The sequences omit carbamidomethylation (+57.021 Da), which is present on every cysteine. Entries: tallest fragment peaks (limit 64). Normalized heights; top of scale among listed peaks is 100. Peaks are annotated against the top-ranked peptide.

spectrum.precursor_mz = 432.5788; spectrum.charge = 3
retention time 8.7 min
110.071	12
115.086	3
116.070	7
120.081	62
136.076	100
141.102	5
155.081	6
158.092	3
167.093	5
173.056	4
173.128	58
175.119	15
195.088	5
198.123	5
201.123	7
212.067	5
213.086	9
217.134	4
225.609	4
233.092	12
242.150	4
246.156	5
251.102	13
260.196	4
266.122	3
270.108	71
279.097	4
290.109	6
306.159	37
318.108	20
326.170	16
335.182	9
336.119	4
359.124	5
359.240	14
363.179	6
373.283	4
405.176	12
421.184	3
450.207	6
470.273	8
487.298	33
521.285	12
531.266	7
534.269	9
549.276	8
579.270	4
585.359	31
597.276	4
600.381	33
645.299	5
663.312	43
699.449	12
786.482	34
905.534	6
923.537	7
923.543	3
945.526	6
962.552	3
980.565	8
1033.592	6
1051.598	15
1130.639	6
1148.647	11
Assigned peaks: immonium F (120.081); y7 (786.482); y5 (600.381); y4 (487.298); y1 (175.119); y10 (1051.598); y3 (359.240); immonium H (110.071); y6 (699.449); y11 (1148.647); y4-NH3 (470.273); internal PAGHSV (549.276); y9 (980.565); y8-H2O (905.534); internal PAGHS (450.207); internal PAGH (363.179); y11-H2O (1130.639); y10-H2O (1033.592); y2 (246.156); a2 (217.134); b6 (597.276); b6-H2O (579.270); internal AGH (266.122); y9-H2O (962.552); y1-NH3 (158.092); y8 (923.543)
Likeliest peptide: FPAGHSVIQLAR
Probability: 0.99
Calculated monoisotopic mass: 1294.7146 Da
Precursor mass error: -0.0 ppm
Matched intensity: 37%
Residues the ladder does not order: none

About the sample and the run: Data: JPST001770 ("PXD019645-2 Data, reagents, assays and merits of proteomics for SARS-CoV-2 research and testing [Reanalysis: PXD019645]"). Digestion: trypsin. Instrument of acquisition: Orbitrap Fusion Lumos.